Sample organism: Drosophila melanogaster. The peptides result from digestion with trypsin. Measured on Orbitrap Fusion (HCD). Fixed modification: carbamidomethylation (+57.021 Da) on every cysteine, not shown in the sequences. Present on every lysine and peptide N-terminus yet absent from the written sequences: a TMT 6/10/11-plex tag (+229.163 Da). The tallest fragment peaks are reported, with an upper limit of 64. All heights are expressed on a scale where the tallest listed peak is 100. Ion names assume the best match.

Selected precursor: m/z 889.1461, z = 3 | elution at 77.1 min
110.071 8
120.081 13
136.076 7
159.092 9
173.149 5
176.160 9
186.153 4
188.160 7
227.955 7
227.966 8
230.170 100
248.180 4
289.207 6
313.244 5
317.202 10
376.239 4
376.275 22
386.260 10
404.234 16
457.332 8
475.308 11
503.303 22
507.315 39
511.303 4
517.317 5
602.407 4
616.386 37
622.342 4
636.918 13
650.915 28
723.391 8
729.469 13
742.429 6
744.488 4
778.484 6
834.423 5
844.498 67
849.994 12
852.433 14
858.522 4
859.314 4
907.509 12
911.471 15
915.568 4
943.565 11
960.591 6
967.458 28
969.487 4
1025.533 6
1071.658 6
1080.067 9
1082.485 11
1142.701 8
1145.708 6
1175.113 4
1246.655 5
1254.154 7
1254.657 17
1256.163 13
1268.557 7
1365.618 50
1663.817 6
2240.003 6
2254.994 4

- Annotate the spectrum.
  230.170: cleaved tag, 844.498: b(6)+, 1365.618: y(9)+, 507.315: y(2)+, 616.386: b(4)+, 967.458: y(6)+, 650.915: b(8)++, 503.303: b(3)+, 376.275: y(1)+, 404.234: b(2)+, 911.471: y(11)++, 852.433: y(5)+, 729.469: b(5)+, 849.994: b(11)++, 907.509: b(12)++, 1082.485: y(7)+, 943.565: b(7)+, 475.308: a(3)+, 317.202: b(1)+, 159.092: W immonium, 1080.067: b(15)++, 723.391: y(4)+, 457.332: internal-VK, 1268.557: y(8)+, 1025.533: y(13)++, 289.207: a(1)+, 834.423: y(5)-H2O+, 915.568: a(7)+, 622.342: y(3)+, 376.239: a(2)+, 1175.113: y(16)++

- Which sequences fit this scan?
  SSVLLDVKPWDDETDMK, 99%

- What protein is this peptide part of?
  Probable elongation factor 1-beta (eEF1beta, O96827), residues 137 to 153.

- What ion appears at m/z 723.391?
  For m/z 723.391, the assignment is y(4)+: the last 4 residues (TDMK), charge 1+.